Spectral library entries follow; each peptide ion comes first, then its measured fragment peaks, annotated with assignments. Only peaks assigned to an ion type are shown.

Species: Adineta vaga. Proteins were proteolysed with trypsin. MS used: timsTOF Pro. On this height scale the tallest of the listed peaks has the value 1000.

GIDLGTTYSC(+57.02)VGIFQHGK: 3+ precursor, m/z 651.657
286.142 = 438 (b_3)
341.193 = 236 (y_3)
393.716 = 74 (y_7(2+))
443.254 = 69 (y_8(2+))
451.243 = 136 (y_4-H2O)
469.258 = 61 (y_4)
557.300 = 70 (b_6)
616.321 = 871 (y_5)
645.982 = 78 (prec-NH3(3+))
648.318 = 146 (y_11(2+))
658.339 = 78 (b_7)
690.332 = 135 (y_12-NH3(2+))
698.850 = 182 (y_12(2+))
729.407 = 142 (y_6)
749.363 = 62 (y_13(2+))
768.867 = 130 (y_14-H2O(2+))
769.398 = 101 (y_7-NH3)
777.871 = 575 (y_14(2+))
786.424 = 1000 (y_7)
803.395 = 89 (b_8-H2O)
825.413 = 158 (y_15-H2O(2+))
885.492 = 477 (y_8)
891.932 = 197 (y_16(2+))
1045.526 = 175 (y_9)
1132.556 = 344 (y_10)
1295.627 = 147 (y_11)
Match probability: 0.99

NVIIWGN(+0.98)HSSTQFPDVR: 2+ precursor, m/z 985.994
214.118 = 350 (b_2)
274.187 = 193 (y_2)
327.203 = 1000 (b_3)
423.264 = 95 (b_4-NH3)
440.288 = 386 (b_4)
486.272 = 219 (y_4)
626.373 = 216 (b_5)
673.310 = 72 (y_12(2+))
761.393 = 92 (y_6)
766.355 = 415 (y_13(2+))
822.890 = 119 (y_14(2+))
840.404 = 97 (b_15-H2O(2+))
862.431 = 81 (y_7)
976.990 = 277 (prec-H2O(2+))
977.485 = 581 (prec-NH3(2+))
1005.485 = 74 (b_9-NH3)
1036.508 = 77 (y_9)
1091.525 = 84 (b_10-H2O)
1173.566 = 187 (y_10)
Match probability: 0.98

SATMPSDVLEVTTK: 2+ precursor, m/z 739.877
232.131 = 22 (a_3)
242.113 = 126 (b_3-H2O)
260.125 = 327 (b_3)
300.119 = 29 (internal-PSD)
349.210 = 36 (y_3)
363.171 = 39 (a_4)
373.154 = 164 (b_4-H2O)
391.169 = 44 (b_4)
399.190 = 39 (internal-PSDV)
448.278 = 70 (y_4)
512.276 = 33 (internal-PSDVL)
535.789 = 38 (y_10-H2O(2+))
544.796 = 562 (y_10(2+))
577.321 = 106 (y_5)
610.316 = 123 (y_11(2+))
641.314 = 120 (internal-PSDVLE)
651.840 = 39 (y_12-H2O(2+))
690.403 = 188 (y_6)
730.864 = 41 (prec-H2O(2+))
789.473 = 95 (y_7)
904.501 = 84 (y_8)
973.526 = 17 (y_9-H2O)
991.534 = 166 (y_9)
1070.570 = 43 (y_10-H2O)
1088.585 = 1000 (y_10)
1219.627 = 59 (y_11)
Match probability: 0.99